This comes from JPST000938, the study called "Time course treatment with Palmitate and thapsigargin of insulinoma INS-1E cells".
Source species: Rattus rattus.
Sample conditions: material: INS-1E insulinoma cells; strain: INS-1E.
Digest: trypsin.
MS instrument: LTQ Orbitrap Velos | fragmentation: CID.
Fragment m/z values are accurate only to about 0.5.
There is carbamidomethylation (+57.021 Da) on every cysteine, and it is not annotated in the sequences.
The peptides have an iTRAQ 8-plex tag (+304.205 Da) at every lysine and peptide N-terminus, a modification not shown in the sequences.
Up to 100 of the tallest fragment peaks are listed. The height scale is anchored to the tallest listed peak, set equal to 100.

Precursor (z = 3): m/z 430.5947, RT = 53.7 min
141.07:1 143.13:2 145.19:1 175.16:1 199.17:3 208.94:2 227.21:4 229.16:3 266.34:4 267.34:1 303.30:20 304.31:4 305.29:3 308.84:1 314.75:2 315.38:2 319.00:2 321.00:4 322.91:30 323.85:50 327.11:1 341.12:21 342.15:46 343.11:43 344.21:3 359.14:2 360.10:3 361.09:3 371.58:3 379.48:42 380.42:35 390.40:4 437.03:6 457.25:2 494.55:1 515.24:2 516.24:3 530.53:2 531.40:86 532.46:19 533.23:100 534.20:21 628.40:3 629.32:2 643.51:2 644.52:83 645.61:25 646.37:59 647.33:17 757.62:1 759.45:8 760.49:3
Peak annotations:
- y2 +QR, 303.30
- y4 +DD, 533.23
- y5 +L, 646.37
- y5²⁺, 323.85
- y6 +I, 759.45
- b2 +LL, 531.40
- b3 +I, 644.52
- b4 +L, 757.62
- b4²⁺, 379.48
- y4-NH3, 516.24
- a1, 390.40
- b2 13C, 532.46
- y4 13C, 534.20
- b3 13C, 645.61
- y5 13C, 647.33
- y6 13C, 760.49
Match: LLILDDQR
Est. probability: 0.99
Competing matches: -
Modified residues: only the fixed ones; Mass error: -2.7 ppm; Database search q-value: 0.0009; Order taken from the database: L1-L2, Q7-R8